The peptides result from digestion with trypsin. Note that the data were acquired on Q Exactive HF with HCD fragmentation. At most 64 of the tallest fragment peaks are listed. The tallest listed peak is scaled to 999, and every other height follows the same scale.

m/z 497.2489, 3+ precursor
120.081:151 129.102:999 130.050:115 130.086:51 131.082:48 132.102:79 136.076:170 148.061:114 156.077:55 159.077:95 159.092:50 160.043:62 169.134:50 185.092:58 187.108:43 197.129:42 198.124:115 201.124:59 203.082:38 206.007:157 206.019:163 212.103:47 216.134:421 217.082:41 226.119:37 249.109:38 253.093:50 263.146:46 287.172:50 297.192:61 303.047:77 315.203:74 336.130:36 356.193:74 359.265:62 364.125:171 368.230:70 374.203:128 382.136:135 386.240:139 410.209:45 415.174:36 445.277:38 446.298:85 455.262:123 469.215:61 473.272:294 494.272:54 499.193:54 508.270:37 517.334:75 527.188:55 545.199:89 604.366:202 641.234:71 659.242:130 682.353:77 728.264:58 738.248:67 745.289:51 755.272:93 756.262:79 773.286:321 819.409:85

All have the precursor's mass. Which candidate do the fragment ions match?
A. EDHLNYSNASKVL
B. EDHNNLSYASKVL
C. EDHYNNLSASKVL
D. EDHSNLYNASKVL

C, that is, EDHYNNLSASKVL. Matched b and y ions stand at 5 for A, 5 for B, 10 for C and 5 for D.

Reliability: very strong, 99%
Identified fragments: 132.102: y1, 359.265: y3, 446.298: y4, 517.334: y5, 604.366: y6, 473.272: y9 2+, 382.136: b3, 545.199: b4, 659.242: b5, 773.286: b6, 364.125: b3-H2O, 527.188: b4-H2O, 641.234: b5-H2O, 755.272: b6-H2O, 756.262: b6-NH3, 217.082: a2, 745.289: a6, 287.172: internal ASK, 297.192: internal SKV-H2O, 315.203: internal SKV, 374.203: internal SASK, 386.240: internal ASKV, 415.174: internal HYN, 136.076: imm(Y)